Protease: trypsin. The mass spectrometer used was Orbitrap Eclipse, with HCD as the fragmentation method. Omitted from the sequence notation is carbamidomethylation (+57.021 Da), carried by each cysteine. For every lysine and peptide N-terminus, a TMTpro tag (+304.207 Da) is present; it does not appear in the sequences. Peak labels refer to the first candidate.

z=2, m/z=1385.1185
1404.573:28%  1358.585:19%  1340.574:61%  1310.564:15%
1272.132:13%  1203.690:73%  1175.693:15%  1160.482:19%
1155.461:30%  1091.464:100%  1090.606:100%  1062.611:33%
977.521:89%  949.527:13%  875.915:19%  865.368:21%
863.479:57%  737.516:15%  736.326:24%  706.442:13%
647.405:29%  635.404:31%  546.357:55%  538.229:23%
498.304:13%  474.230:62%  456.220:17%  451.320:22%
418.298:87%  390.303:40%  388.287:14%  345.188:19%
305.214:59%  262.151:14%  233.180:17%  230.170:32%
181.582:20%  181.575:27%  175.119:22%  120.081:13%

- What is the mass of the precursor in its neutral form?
  2768.222 Da; that is (m/z − 1.00728) times 2.

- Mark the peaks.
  [(175.119, "y1"), (262.151, "y2"), (538.229, "y4"), (1155.461, "y9"), (418.298, "b1"), (546.357, "b2"), (647.405, "b3"), (863.479, "b5"), (977.521, "b6"), (1090.606, "b7"), (1203.690, "b8"), (345.188, "y3-CH4SO"), (474.230, "y4-CH4SO"), (736.326, "y6-CH4SO"), (865.368, "y7-CH4SO"), (1091.464, "y9-CH4SO"), (390.303, "a1"), (949.527, "a6"), (1062.611, "a7"), (1175.693, "a8"), (120.081, "imm(F)"), (305.214, "whole tag")]

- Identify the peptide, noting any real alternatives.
  LQTTDNLLPM[Oxidation]S[Phospho]PEEFDEM[Oxidation]SR [high, 99%]

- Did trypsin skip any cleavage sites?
  It has none.

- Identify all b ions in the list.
  b1, b2, b3, b5, b6, b7 and b8.

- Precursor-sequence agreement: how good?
  With a calculated m/z of 1385.1196, the error comes to -0.8 ppm.

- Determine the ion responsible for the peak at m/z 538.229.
  At m/z 538.229 the ion is y4, which denotes the last 4 residues (EMSR), charge 1+.